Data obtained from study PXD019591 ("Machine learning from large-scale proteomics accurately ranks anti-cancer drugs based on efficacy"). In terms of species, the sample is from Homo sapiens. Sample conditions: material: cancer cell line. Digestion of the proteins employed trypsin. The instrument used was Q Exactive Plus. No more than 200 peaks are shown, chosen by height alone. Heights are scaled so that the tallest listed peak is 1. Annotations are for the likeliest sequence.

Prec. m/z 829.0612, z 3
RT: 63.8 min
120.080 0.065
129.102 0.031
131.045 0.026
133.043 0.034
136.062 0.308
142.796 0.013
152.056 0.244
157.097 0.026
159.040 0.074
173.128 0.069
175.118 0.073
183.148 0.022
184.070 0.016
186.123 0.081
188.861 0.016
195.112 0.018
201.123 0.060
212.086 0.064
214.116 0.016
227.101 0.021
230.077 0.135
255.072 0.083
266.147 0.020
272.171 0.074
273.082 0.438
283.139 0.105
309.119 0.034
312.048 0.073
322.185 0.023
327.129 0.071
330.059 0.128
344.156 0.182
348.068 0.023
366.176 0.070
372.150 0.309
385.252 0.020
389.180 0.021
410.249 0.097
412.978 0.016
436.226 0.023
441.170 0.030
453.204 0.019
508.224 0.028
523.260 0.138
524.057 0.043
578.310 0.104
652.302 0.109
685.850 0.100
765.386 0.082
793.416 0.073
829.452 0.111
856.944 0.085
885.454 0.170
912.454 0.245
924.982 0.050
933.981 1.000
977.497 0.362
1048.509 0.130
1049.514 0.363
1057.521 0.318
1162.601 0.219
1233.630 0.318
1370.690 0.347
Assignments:
175.118	y1
322.185	y2
436.226	y4
523.260	y5
652.302	y6
765.386	y7
912.454	y8
1049.514	y9
1162.601	y10
1233.630	y11
1370.690	y12
685.850	y12++
856.944	y16++
885.454	y17++
933.981	y18++
977.497	y19++
1057.521	y20++
159.040	b1
273.082	b2
372.150	b3
924.982	y18-H2O++
1048.509	y20-H2O++
255.072	b2-H2O
131.045	a1
344.156	a3
186.123	NV-CO internal
214.116	NV internal
283.139	PGGA internal
120.080	immonium F
133.043	immonium C(cam)
Best hit: (carb)-DNVC(cam)SPGGATIHALHFLESGGFR
ID confidence: probable
Chemical formula: C107H161N33O34S; Calculated mass: 2484.1604 Da; Precursor error: +0.5 ppm; Share of listed intensity explained: 73%; Protein: Pyrroline-5-carboxylate reductase 2 (PYCR2, Q96C36); Location: 229-251; Protein's organism: Homo sapiens; Precursor neutral mass: 2484.162 Da; Residues the ladder does not order: G8-I11